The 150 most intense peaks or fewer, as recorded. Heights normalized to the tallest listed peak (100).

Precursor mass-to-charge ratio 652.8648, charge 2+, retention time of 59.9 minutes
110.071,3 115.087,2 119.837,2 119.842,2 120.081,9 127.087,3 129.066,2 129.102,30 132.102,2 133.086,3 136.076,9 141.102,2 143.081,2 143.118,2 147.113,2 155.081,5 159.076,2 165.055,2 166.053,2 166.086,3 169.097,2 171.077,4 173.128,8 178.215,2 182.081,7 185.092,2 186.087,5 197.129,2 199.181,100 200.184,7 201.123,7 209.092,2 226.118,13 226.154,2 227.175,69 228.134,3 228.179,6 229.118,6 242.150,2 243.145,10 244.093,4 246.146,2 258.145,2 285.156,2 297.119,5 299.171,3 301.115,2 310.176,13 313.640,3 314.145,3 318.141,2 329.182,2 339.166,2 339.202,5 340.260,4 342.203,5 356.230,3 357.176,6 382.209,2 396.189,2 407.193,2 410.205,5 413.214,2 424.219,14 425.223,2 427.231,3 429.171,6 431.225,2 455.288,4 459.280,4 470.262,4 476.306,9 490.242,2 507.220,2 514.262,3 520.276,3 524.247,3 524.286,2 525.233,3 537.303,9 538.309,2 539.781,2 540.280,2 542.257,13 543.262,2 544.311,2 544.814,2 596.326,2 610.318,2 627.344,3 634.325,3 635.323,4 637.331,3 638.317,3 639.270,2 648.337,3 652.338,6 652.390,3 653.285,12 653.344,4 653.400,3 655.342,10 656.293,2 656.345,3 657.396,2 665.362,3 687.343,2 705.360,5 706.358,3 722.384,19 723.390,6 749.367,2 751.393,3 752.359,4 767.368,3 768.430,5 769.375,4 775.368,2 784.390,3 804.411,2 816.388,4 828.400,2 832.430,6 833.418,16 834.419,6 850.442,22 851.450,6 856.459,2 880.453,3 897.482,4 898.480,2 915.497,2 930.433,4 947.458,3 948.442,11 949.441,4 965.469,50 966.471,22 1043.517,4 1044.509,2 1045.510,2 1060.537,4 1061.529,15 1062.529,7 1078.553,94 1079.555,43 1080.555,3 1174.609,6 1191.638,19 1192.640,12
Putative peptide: ILLDQGQLNKY, firm
Modifications: none; Formula: C59H97N15O18; Error: +1.1 ppm; Explained intensity: 69%; Precursor neutral mass: 1303.715 Da
Peak identities:
182.08 → y1
310.18 → y2
424.22 → y3
537.30 → y4
665.36 → y5
722.38 → y6
850.44 → y7
965.47 → y8
1078.55 → y9
539.78 → y9++
1191.64 → y10
596.33 → y10++
227.18 → b2
340.26 → b3
455.29 → b4
768.43 → b7
407.19 → y3-NH3
520.28 → y4-NH3
648.34 → y5-NH3
705.36 → y6-NH3
833.42 → y7-NH3
947.46 → y8-H2O
948.44 → y8-NH3
1060.54 → y9-H2O
1061.53 → y9-NH3
1174.61 → y10-NH3
751.39 → b7-NH3
199.18 → a2
186.09 → internal QG
201.12 → internal LD-CO
228.13 → internal LN
229.12 → internal LD
242.15 → internal QL
243.15 → internal NK
244.09 → internal DQ
299.17 → internal GQL
301.12 → internal DQG
314.15 → internal QGQ
342.20 → internal LLD
356.23 → internal LNK
357.18 → internal LDQ
413.21 → internal GQLN
427.23 → internal QGQL
429.17 → internal DQGQ
470.26 → internal LLDQ
136.08 → immonium Y
200.18 → a2 iso1
228.18 → b2 iso1
425.22 → y3 iso1
538.31 → y4 iso1
540.28 → y9++ iso1
706.36 → y6-NH3 iso1
723.39 → y6 iso1
834.42 → y7-NH3 iso1
851.45 → y7 iso1
949.44 → y8-NH3 iso1
966.47 → y8 iso1
1062.53 → y9-NH3 iso1
1079.56 → y9 iso1
1080.56 → y9 iso2
1192.64 → y10 iso1

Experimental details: The sample analysed here came from Homo sapiens. Experimental condition: extract: HLA-I bound peptides (immunoprecipitation). Digestion enzyme: none used. Which instrument and fragmentation? Orbitrap Fusion Lumos and HCD.